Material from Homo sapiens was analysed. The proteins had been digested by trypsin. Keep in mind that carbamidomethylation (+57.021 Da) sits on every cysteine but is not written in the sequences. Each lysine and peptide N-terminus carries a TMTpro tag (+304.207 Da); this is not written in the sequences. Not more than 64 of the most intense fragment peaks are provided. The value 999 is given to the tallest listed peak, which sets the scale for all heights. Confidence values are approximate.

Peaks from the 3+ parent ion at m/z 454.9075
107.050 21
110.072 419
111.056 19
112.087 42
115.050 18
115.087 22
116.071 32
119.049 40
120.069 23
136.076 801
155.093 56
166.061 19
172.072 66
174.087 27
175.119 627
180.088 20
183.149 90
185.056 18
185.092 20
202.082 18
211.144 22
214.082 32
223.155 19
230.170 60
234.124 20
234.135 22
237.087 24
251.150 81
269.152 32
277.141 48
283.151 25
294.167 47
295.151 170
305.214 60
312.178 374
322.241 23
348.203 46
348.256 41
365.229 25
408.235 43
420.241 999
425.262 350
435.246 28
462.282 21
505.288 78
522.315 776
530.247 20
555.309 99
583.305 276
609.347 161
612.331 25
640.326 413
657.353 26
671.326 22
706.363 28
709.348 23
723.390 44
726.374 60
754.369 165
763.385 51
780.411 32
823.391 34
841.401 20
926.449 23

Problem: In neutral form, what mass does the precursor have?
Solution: The value is 1361.701 Da, the product of (m/z − 1.00728) and 3.

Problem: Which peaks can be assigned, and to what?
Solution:
- Imm-H, 110.072
- Imm-R-NH3, 112.087
- Imm-Y, 136.076
- internal GN, 172.072
- internal NS-CO, 174.087
- y1, 175.119
- internal PL-CO, 183.149
- internal SP, 185.092
- internal NS, 202.082
- internal PL, 211.144
- internal LH-CO, 223.155
- internal LH, 251.150
- y2-H2O, 294.167
- y2-NH3, 295.151
- cleaved tag, 305.214
- y2, 312.178
- internal PLH, 348.203
- y3-NH3, 408.235
- b1, 420.241
- y3, 425.262
- y4-NH3, 505.288
- y4, 522.315
- a2, 555.309
- b2, 583.305
- y5, 609.347
- a3, 612.331
- b3, 640.326
- y6-NH3, 706.363
- y6, 723.390
- a4, 726.374
- b4, 754.369
- y7-NH3, 763.385
- y7, 780.411
- b5-H2O, 823.391
- b5, 841.401
- y8-NH3, 926.449

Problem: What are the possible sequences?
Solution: DYGNSPLHR
Reliability: secure, 99%